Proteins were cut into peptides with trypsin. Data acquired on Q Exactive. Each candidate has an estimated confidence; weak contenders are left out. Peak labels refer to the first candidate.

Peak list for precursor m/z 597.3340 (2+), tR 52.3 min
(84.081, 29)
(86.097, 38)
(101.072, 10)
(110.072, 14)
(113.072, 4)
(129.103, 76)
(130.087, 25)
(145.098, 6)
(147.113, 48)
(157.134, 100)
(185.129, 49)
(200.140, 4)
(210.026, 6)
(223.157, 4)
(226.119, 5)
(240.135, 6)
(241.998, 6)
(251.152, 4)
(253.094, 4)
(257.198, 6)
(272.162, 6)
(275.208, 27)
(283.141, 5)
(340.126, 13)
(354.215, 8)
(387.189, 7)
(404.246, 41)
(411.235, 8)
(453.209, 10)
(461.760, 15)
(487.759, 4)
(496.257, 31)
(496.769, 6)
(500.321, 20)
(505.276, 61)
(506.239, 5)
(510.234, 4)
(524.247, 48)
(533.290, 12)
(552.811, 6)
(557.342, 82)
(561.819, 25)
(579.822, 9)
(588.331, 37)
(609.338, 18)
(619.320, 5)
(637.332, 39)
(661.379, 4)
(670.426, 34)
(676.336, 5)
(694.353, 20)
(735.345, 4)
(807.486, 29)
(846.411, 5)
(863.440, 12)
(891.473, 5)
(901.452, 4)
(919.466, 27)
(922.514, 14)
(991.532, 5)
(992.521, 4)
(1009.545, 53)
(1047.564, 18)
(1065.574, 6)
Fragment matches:
147.113 y1 +K
275.208 y2 +K
500.321 y4 +PQ
557.342 y5 +G
670.426 y6 +I
807.486 y7 +H
404.246 y7++
922.514 y8 +D
461.760 y8++
1009.545 y9 +S
505.276 y9++
561.819 y10++ +L
185.129 b2 +AL
272.162 b3 +S
387.189 b4 +D
524.247 b5 +H
637.332 b6 +I
694.353 b7 +G
919.466 b9 +PQ
1047.564 b10 +K
129.103 y1-H2O
130.087 y1-NH3
257.198 y2-H2O
991.532 y9-H2O
992.521 y9-NH3
552.811 y10-H2O++
506.239 b5-H2O
619.320 b6-H2O
901.452 b9-H2O
157.134 a2
496.257 a5
609.338 a6
891.473 a9
588.331 precursor-H2O++
223.157 internal HI-CO
226.119 internal PQ
251.152 internal HI
253.094 internal DH
283.141 internal GPQ
340.126 internal SDH
354.215 internal PQK
411.235 internal GPQK
453.209 internal LSDH
84.081 imm K-NH3
86.097 imm L/I
101.072 imm Q
110.072 imm H
Rank 1: ALSDHIGPQKK
Reliability: 99%
Runners-up: none found
Modified residues: none; Formula: C52H88N16O16; Theoretical neutral mass: 1192.6564 Da; Bond coverage: 9 of 10; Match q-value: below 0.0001